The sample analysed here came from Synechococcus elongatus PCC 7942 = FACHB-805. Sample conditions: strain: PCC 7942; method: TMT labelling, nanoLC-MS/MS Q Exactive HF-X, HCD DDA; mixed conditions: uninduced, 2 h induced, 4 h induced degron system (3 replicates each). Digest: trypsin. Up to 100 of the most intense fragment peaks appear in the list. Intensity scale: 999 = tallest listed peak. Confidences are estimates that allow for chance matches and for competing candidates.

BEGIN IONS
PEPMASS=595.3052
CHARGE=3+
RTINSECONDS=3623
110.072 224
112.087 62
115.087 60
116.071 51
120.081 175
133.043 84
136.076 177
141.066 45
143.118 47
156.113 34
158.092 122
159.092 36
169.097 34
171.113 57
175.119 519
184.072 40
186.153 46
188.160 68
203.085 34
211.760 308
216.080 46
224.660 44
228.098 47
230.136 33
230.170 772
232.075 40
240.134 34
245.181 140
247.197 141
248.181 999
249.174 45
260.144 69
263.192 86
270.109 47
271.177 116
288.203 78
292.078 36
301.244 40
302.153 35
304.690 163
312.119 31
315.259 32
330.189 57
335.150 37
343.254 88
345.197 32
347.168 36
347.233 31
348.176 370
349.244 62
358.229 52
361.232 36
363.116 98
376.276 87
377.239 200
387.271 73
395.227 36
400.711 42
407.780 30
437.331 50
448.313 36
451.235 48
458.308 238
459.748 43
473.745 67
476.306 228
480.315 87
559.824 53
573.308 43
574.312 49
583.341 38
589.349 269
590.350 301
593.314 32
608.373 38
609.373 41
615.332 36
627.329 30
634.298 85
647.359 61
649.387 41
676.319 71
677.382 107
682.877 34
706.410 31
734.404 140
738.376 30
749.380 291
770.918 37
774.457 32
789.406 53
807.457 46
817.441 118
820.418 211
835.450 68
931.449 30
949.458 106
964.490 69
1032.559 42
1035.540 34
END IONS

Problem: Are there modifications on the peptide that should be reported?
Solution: Yes, it has a TMT 6/10/11-plex tag on the N-terminus and carbamidomethylation on C9.

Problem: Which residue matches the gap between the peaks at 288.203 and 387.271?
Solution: The residue mass of valine (V) is 99.068, which matches the gap of 99.068.

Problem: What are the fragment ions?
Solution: y1 +R (175.119); y2 +L (288.203); y3 +V (387.271); y4 +A (458.308); y5 +M (589.349); y6 +C[Carbamidomethyl] (749.380); y7 +A (820.418); y8 +E (949.458); b1 +[TMT6plex]-F (377.239); b2 +V (476.306); b3 +N (590.350); b4 +S (677.382); b5 +G (734.404); b6 +T (835.450); b7 +E (964.490); y1-NH3 (158.092); y2-NH3 (271.177); y8-H2O (931.449); b6-H2O (817.441); a1 (349.244); a2 (448.313); a4 (649.387); a5 (706.410); a6 (807.457); MAV internal (302.153); AC[Carbamidomethyl]M internal (363.116); immonium R-NH3 (112.087); immonium F (120.081); immonium C(cam) (133.043); tag ion (230.170)

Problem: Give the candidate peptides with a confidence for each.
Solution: [TMT6plex]-FVNSGTEAC[Carbamidomethyl]MAVLR
Chance of being right: 0.99